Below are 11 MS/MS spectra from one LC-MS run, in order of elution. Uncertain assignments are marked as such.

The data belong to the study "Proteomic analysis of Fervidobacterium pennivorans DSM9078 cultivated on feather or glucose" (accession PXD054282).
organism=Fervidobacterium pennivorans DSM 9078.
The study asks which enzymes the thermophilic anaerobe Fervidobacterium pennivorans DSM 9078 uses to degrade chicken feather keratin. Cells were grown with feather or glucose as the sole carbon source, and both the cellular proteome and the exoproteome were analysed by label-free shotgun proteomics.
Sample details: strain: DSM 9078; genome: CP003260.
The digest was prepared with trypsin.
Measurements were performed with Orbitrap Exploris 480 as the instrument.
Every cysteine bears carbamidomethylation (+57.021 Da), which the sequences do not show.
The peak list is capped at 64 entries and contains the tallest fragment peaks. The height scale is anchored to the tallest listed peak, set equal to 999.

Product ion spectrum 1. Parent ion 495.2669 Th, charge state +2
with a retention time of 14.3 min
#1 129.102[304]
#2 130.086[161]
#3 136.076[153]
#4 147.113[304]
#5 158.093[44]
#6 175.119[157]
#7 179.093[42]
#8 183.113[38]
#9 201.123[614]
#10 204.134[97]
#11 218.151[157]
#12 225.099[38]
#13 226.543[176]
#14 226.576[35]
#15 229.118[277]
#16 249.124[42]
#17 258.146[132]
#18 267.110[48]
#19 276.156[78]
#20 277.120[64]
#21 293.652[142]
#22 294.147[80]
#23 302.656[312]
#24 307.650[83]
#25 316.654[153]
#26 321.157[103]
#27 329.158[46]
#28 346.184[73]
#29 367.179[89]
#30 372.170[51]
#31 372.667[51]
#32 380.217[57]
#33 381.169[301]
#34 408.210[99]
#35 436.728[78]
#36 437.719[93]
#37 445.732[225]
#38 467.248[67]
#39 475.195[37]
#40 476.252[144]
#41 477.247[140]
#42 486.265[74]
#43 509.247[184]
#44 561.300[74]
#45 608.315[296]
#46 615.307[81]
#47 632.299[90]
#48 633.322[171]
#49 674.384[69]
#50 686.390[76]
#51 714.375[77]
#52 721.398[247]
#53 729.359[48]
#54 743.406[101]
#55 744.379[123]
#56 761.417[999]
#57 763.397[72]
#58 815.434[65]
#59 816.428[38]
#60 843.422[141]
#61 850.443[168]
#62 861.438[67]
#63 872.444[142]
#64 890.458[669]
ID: VESIREEK
How sure: 0.75
Not ruled out: VESLREEK (confidence 0.25)
The sequence fits with Ile and with Leu.
Assigned peaks (top candidate):
ion	m/z
y6	761.42
y7	890.46
a2	201.12
y1	147.11
y1-H2O	129.10
b2	229.12
y7++	445.73
y1-NH3	130.09
y7-H2O	872.44
b7	843.42
y2-H2O	258.15
y6-H2O	743.41
y2	276.16
y7-H2O++	436.73
b6	714.38
y4	561.30
precursor-H2O++	486.27
y5	674.38
Probably co-isolated: RNHSHEIVYNGR, charge 3, m/z 494.58; its peaks: y1 175.12, y3 346.18, b3 408.21, y4 509.25, y5 608.32, b5 632.30, y6 721.40, y7 850.44

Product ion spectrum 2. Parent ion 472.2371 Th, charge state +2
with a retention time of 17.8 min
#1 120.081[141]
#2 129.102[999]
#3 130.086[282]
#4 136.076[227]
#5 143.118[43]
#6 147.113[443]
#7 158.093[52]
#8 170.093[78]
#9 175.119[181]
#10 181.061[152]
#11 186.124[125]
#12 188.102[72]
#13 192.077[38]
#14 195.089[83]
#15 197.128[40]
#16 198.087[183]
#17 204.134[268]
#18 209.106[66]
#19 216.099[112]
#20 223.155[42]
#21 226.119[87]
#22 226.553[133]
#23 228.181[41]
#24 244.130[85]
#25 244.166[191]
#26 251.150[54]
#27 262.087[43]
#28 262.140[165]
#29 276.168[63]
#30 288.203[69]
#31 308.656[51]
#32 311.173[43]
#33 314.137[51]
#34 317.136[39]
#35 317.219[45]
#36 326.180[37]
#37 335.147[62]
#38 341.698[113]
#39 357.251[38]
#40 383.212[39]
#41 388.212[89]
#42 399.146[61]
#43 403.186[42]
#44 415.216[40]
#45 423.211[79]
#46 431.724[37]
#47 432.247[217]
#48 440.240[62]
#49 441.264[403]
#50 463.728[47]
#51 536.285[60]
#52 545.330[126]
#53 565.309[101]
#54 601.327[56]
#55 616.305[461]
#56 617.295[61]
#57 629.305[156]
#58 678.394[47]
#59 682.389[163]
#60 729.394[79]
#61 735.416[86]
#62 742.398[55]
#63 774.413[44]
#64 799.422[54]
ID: NM[Oxidation]HIGIDK
How sure: 0.99
Assigned peaks:
ion	m/z
y1-H2O	129.10
y1	147.11
y1-NH3	130.09
y4	432.25
b2-CH4SO	198.09
y2	262.14
y6	682.39
y5	545.33
y6++	341.70
y2-H2O	244.13
b3-CH4SO	335.15
precursor-CH4SO++	440.24
b3	399.15
precursor-NH3++	463.73
b2	262.09
y7++	415.22

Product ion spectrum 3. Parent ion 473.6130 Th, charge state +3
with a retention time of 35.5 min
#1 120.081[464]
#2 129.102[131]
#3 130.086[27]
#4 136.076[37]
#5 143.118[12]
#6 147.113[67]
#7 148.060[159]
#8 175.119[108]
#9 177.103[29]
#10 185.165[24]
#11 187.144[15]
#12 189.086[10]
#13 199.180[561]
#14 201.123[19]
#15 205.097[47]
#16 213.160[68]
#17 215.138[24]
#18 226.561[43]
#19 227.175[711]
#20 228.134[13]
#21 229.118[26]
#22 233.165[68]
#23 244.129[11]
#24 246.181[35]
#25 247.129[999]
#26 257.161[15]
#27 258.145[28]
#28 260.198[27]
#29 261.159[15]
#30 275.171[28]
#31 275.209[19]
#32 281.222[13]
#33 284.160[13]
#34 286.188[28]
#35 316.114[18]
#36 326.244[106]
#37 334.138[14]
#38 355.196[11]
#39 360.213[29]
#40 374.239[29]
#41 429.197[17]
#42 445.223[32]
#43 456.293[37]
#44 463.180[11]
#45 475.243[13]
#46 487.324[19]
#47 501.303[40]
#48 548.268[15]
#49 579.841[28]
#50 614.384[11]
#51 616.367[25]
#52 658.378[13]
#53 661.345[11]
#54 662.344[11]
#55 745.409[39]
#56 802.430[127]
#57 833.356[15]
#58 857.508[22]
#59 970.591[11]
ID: FLSTIDKLPEKK
How sure: 0.99
Assigned peaks:
ion	m/z
immonium F	120.08
y1-H2O	129.10
a2	233.17
y1	147.11
y4	501.30
y10++	579.84
y1-NH3	130.09
y7	857.51
y2	275.21
b2	261.16
y5	614.38
y8	970.59

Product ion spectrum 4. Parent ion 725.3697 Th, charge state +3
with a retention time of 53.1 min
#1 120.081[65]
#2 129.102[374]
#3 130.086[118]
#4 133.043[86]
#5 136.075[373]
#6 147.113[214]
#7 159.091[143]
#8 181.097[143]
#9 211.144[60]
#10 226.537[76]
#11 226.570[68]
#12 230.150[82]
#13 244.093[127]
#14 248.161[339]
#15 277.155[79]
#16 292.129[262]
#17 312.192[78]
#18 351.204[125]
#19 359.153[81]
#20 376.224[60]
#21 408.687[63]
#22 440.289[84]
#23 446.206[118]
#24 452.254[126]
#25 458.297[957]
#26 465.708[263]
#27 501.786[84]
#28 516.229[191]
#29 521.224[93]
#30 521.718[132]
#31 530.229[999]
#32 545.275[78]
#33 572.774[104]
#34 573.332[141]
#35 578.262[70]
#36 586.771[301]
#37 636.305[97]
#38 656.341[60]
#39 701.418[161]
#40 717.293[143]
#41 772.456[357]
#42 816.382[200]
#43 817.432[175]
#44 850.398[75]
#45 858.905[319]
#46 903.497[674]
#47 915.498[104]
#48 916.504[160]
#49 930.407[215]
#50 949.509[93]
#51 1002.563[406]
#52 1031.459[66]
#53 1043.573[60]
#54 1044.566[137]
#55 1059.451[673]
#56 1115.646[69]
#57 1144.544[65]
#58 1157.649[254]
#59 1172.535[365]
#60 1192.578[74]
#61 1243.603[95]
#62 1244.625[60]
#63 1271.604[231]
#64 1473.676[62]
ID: CPSRTDVNELVMAKDPLTK
How sure: 0.99
Assigned peaks:
ion	m/z
b9++	530.23
y4	458.30
y8	903.50
b9	1059.45
y9	1002.56
y1-H2O	129.10
b10	1172.54
y7	772.46
y2	248.16
b15++	858.91
b10++	586.77
b8++	465.71
b11	1271.60
b8	930.41
y1	147.11
y6	701.42
b6	717.29
b9-NH3++	521.72
internal NE	244.09
y8++	452.25
internal MAKD	446.21
y1-NH3	130.09
y16++	915.50
b11++	636.31
a11	1243.60
b9-H2O++	521.22
a1	133.04
y4-H2O	440.29
y9++	501.79
y2-H2O	230.15
b6++	359.15
internal PLT	312.19
b15-NH3++	850.40
b10-NH3++	578.26
y10	1115.65
a9	1031.46
a10	1144.54
b7++	408.69
b13	1473.68
internal PL	211.14

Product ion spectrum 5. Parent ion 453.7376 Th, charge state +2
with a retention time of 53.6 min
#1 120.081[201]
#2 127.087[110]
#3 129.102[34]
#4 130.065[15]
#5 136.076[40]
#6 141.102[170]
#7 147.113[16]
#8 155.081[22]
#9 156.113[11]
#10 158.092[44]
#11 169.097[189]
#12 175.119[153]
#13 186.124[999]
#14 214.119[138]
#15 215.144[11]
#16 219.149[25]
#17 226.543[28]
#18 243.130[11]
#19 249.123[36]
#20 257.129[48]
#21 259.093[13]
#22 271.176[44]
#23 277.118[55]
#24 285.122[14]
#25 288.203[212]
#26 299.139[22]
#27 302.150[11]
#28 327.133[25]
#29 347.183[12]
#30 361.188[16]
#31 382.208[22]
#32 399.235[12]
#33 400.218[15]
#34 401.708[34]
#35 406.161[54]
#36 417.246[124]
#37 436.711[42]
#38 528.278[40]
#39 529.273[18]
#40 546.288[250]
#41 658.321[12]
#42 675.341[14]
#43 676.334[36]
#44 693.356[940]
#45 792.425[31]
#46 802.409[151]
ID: NVFEELR
How sure: 0.99
Assigned peaks:
ion	m/z
a2	186.12
y5	693.36
y4	546.29
y2	288.20
immonium F	120.08
y1	175.12
b2	214.12
y3	417.25
internal FE	277.12
internal FEE	406.16
y1-NH3	158.09
y2-NH3	271.18
y4-H2O	528.28
y5-NH3	676.33
internal FE-CO	249.12
y6	792.43
b3	361.19
y3-NH3	400.22
y5-H2O	675.34
internal EE	259.09
y5++	347.18
y3-H2O	399.24

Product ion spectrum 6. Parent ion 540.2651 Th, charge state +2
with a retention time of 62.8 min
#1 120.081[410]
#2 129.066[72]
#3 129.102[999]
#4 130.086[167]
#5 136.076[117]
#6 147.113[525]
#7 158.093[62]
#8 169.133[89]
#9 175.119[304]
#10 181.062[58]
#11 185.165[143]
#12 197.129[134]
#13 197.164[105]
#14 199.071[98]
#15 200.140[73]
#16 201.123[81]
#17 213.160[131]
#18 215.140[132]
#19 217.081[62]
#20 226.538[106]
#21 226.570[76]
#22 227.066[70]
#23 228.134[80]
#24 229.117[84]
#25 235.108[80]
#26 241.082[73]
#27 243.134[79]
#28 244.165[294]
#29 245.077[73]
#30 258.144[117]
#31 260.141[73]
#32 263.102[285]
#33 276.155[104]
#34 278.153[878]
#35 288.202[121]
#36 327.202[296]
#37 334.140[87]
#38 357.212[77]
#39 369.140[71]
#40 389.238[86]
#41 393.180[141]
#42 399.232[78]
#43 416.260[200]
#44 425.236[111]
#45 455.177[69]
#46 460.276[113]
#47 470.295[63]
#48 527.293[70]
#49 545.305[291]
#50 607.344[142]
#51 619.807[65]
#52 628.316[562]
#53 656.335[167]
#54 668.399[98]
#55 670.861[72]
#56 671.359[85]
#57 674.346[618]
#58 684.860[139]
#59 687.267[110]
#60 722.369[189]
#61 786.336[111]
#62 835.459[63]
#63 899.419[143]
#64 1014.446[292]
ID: EDLDFALEK
How sure: 0.99
Assigned peaks:
ion	m/z
y1-H2O	129.10
y1	147.11
immonium F	120.08
y6	722.37
y1-NH3	130.09
y5	607.34
y2-H2O	258.14
y4	460.28
y2	276.16
y3	389.24
b2	245.08
b2-H2O	227.07
b4-H2O	455.18
y7	835.46
a2	217.08

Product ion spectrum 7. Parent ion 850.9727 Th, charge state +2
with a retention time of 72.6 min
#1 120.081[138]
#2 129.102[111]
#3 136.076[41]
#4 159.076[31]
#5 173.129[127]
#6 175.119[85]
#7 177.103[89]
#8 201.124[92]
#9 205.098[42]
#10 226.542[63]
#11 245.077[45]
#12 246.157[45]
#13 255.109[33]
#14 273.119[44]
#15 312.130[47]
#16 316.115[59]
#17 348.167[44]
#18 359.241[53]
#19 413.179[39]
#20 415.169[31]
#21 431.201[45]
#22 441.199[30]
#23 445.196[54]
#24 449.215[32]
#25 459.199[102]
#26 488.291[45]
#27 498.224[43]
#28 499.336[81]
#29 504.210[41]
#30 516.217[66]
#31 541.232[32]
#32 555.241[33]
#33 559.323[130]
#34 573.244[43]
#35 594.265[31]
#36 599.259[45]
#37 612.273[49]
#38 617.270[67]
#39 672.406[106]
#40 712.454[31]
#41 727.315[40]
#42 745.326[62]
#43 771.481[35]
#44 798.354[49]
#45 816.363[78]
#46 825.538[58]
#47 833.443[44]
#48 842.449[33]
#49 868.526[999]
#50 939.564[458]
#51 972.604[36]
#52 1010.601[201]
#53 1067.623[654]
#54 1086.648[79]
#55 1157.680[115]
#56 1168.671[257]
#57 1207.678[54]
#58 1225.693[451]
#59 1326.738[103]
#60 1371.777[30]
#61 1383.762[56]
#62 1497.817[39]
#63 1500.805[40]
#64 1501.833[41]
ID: TVEDVANFLNVPVRK
How sure: 0.90
Assigned peaks:
ion	m/z
immonium F	120.08
a2	173.13
y10	1157.68
y1-H2O	129.10
b2	201.12
y4	499.34
y9	1086.65
y7	825.54
b4	445.20
y13	1500.81
y8	972.60
precursor-NH3++	842.45
y6	712.45
y12	1371.78

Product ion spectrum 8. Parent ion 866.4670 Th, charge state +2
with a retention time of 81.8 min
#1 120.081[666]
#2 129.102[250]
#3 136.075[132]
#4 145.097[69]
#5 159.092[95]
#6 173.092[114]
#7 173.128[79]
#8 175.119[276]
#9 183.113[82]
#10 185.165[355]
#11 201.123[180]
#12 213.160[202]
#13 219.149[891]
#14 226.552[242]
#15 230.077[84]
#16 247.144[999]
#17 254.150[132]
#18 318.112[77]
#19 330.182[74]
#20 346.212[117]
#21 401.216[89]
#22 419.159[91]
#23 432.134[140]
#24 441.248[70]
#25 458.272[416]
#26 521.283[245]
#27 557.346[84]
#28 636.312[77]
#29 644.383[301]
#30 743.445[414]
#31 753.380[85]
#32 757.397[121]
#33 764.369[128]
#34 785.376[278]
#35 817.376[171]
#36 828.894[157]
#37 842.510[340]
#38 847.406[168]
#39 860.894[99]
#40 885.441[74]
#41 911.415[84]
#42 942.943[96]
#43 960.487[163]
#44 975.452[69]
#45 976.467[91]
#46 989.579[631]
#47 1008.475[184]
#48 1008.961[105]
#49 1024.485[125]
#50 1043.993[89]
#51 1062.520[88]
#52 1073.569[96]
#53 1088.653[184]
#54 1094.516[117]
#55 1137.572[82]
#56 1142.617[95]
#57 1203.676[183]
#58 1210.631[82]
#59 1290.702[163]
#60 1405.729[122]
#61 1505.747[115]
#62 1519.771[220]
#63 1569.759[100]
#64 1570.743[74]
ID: VINDSDVFVVSVPSVR
How sure: 0.99
Assigned peaks:
ion	m/z
immonium F	120.08
y9	989.58
y4	458.27
y7	743.45
a2	185.17
y8	842.51
y6	644.38
y1	175.12
y14	1519.77
b2	213.16
y10	1088.65
y11	1203.68
y12	1290.70
internal NDSD	432.13
y13	1405.73
y5	557.35
y4-NH3	441.25
Probably co-isolated: VFVTAM[Oxidation]DISPM[Oxidation]DHLLMQDAFQR, charge 3, m/z 866.41; its peaks: b2 247.14, b3 346.21, y4 521.28, y5 636.31, y6 764.37

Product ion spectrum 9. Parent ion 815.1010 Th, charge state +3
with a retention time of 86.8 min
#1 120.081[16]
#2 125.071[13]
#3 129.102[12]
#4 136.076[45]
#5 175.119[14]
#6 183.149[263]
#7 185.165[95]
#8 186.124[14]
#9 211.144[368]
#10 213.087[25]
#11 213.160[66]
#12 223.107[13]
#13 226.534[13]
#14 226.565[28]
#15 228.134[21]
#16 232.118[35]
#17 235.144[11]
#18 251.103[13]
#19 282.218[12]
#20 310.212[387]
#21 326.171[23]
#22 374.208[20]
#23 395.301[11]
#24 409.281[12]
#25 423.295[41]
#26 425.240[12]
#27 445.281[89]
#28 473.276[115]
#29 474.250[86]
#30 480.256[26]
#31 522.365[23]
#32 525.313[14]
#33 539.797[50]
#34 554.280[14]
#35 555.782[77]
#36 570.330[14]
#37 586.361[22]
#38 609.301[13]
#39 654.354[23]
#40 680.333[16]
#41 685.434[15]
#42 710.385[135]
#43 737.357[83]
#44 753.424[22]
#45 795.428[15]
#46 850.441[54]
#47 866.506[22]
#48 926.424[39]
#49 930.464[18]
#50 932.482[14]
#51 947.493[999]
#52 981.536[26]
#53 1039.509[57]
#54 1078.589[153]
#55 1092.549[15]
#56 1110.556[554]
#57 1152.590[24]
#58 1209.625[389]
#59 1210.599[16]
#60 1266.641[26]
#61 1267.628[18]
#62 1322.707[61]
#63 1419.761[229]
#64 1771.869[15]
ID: YSFGKVDEILNVPDLVEIQHK
How sure: 0.90
Assigned peaks:
ion	m/z
y9	1078.59
b9	1039.51
y9++	539.80
immonium Y	136.08
b8	926.42
y8	981.54
b11	1266.64
b10	1152.59
y5	654.35
y7	866.51
y6	753.42
immonium F	120.08
y4	525.31
b2	251.10
a2	223.11
y1-H2O	129.10

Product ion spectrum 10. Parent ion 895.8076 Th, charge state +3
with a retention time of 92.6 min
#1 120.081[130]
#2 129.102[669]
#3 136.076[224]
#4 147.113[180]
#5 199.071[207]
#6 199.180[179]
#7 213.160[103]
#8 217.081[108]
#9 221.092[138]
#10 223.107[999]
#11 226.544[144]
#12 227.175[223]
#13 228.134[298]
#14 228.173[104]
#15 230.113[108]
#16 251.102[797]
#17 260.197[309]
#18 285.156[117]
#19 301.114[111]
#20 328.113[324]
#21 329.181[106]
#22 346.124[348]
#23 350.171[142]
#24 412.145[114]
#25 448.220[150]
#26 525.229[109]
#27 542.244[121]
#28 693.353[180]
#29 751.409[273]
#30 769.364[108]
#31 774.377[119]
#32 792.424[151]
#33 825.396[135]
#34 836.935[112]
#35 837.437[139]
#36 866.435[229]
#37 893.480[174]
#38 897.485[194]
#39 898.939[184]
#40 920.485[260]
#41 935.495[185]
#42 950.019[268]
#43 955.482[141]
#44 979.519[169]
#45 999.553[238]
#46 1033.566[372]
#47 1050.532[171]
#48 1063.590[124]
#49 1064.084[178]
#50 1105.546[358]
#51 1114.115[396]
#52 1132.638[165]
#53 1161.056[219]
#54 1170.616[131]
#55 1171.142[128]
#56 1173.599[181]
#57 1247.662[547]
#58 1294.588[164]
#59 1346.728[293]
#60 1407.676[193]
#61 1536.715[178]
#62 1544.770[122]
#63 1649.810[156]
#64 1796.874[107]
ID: ESEITQVILKELEGHIDGYRIDK
How sure: 0.99
Assigned peaks:
ion	m/z
y1-H2O	129.10
y19++	1114.12
b3	346.12
b3-H2O	328.11
y6	751.41
y16++	950.02
y17++	999.55
y7	866.44
immonium Y	136.08
b2-H2O	199.07
y10	1173.60
y1	147.11
y18++ isotope	1064.08
y15++	893.48
y8	979.52
y14++ isotope	837.44
y18++	1063.59
y13	1544.77
b5-H2O	542.24
y14++	836.94
b7-H2O	769.36
b2	217.08
internal TQV	329.18
Probably co-isolated: SYVQGNELFLEIEDDGRGLEFEK, charge 3, m/z 896.43; its peaks: b2 251.10, b3 350.17, y8 935.50, y11 1294.59, y12 1407.68, y13 1536.72, y14 1649.81, y15 1796.87

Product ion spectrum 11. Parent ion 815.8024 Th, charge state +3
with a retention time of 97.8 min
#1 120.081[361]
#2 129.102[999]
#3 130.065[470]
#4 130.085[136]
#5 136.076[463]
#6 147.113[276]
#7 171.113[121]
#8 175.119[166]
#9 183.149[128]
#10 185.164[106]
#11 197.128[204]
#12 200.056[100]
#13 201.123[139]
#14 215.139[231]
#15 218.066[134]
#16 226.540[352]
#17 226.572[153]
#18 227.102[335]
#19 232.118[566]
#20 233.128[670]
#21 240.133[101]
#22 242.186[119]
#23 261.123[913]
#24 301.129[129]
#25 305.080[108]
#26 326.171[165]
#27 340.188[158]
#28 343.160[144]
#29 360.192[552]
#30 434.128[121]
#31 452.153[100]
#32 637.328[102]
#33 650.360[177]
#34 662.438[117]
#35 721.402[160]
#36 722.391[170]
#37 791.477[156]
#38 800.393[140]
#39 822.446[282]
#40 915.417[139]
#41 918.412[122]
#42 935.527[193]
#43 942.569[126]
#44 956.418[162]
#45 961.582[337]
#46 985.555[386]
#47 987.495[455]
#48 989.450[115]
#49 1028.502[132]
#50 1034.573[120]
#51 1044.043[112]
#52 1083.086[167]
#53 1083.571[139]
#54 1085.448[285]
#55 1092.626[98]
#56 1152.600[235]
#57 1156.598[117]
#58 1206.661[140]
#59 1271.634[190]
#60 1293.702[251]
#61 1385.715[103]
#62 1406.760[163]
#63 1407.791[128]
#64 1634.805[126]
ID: LKNDIVVGTVLSNMGLEVFLRK
How sure: 0.90
Assigned peaks:
ion	m/z
y1-H2O	129.10
immonium F	120.08
y8	961.58
y1	147.11
y11	1293.70
y12	1406.76
y6	791.48
y10	1206.66
y1-NH3	130.09
b2	242.19
y5	662.44
y9	1092.63